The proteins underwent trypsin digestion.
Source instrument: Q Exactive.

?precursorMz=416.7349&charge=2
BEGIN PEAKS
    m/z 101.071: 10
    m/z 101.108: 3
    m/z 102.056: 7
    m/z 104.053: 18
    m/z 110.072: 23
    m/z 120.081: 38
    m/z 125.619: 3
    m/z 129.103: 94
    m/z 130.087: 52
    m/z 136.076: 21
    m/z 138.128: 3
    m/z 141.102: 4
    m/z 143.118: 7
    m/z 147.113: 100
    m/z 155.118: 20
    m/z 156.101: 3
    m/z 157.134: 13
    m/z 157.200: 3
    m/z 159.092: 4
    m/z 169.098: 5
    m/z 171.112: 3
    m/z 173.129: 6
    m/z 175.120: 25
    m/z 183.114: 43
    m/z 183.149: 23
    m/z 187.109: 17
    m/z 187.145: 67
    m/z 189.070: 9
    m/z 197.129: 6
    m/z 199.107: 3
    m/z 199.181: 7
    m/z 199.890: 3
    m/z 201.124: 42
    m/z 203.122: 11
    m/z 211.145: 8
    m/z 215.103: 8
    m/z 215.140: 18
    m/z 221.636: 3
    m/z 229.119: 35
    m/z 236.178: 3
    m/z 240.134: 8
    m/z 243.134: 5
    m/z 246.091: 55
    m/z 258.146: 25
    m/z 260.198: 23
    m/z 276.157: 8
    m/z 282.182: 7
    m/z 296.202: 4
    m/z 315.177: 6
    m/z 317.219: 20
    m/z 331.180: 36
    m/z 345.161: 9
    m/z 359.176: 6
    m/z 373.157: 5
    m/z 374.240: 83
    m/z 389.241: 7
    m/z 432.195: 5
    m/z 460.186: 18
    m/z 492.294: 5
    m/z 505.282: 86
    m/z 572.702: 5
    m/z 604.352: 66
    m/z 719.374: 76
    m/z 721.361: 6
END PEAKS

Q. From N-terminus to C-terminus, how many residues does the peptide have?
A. The peptide is 8 residues long.

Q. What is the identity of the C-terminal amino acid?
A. The residue is lysine (K).

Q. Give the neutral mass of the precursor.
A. With 1.00728 as the proton mass, (m/z − 1.00728) × 2 = 831.455 Da.

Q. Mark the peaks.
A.
| m/z | ion |
|---|---|
| 147.113 | y1 +K |
| 260.198 | y2 +L |
| 317.219 | y3 +G |
| 374.240 | y4 +G |
| 505.282 | y5 +M |
| 604.352 | y6 +V |
| 719.374 | y7 +D |
| 229.119 | b2 +LD |
| 129.103 | y1-H2O |
| 130.087 | y1-NH3 |
| 201.124 | a2 |
| 143.118 | GL-CO internal |
| 171.112 | GL internal |
| 187.109 | DV-CO internal |
| 189.070 | MG internal |
| 215.103 | DV internal |
| 246.091 | MGG internal |
| 345.161 | VMGG internal |
| 359.176 | MGGL internal |
| 101.108 | K immonium |
| 104.053 | M immonium |

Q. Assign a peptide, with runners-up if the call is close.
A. LDVMGGLK (confidence 0.99)

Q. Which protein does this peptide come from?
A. Cytoplasmic filament protein A (HMPREF9195_01618, A0AA87TEN0, Treponema medium), residues 65 to 72.

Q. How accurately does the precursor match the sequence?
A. Theoretical m/z = 416.7335, thus error = +3.4 ppm.

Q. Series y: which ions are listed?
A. y1, y2, y3, y4, y5, y6 and y7.

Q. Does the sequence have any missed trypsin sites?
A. Zero.